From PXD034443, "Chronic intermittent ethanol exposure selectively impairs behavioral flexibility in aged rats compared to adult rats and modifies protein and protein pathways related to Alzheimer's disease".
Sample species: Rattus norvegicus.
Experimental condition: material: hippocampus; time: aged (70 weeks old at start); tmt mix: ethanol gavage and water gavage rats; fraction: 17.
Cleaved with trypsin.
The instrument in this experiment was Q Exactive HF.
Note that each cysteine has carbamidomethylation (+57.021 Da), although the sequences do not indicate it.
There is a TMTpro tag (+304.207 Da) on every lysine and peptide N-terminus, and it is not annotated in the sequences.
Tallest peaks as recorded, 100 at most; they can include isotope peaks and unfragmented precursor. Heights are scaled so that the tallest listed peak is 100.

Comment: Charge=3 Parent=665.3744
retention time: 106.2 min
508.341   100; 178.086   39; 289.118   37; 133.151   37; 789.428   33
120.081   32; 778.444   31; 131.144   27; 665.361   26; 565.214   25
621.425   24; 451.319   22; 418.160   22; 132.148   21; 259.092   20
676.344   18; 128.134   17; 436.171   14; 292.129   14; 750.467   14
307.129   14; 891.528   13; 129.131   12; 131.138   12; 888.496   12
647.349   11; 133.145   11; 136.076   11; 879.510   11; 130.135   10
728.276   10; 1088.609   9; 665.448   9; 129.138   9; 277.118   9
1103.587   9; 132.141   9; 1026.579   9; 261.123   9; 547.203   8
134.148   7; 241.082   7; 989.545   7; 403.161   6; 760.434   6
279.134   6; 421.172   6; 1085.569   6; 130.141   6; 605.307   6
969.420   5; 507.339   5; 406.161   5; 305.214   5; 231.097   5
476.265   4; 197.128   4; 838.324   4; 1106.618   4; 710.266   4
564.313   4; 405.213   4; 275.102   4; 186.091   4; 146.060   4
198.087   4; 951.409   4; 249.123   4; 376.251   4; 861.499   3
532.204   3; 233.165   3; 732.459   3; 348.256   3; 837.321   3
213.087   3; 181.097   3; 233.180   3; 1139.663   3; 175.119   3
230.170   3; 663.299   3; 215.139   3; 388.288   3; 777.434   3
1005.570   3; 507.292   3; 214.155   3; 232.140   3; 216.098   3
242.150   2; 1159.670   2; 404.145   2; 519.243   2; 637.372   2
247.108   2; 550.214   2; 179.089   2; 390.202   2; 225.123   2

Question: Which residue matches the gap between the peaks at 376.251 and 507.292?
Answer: With a residue mass of 131.040, methionine (M) matches the gap of 131.041.

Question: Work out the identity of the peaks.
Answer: 175.119 -> y1, 232.140 -> y2, 476.265 -> y4, 605.307 -> y5, 676.344 -> y6, 789.428 -> y7, 888.496 -> y8, 989.545 -> y9, 1103.587 -> y10, 376.251 -> b1, 507.292 -> b2, 564.313 -> b3, 778.444 -> b5, 891.528 -> b6, 1005.570 -> b7, 1106.618 -> b8, 1085.569 -> y10-18, 647.349 -> b4-18, 760.434 -> b5-18, 1088.609 -> b8-18, 348.256 -> a1, 305.214 -> tag ion, 128.134 -> tag reporter, 129.131 -> tag reporter, 129.138 -> tag reporter, 130.135 -> tag reporter, 130.141 -> tag reporter, 131.138 -> tag reporter, 131.144 -> tag reporter, 132.141 -> tag reporter, 132.148 -> tag reporter, 133.145 -> tag reporter, 133.151 -> tag reporter, 134.148 -> tag reporter

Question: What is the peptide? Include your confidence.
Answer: AMGTLLNTVIAEMIGR
Probability correct: 0.99
Not ruled out: none

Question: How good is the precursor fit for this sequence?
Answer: A theoretical m/z of 665.3748 puts the error at -0.6 ppm.

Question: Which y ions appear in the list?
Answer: y1, y2, y4, y5, y6, y7, y8, y9 and y10.

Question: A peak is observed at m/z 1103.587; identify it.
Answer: The annotation at m/z 1103.587 is y10, which stands for the last 10 residues (NTVIAEMIGR), charge 1+.

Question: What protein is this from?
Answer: Centromere/kinetochore protein zw10 homolog (Zw10, Q4V8C2), residues 650 to 665.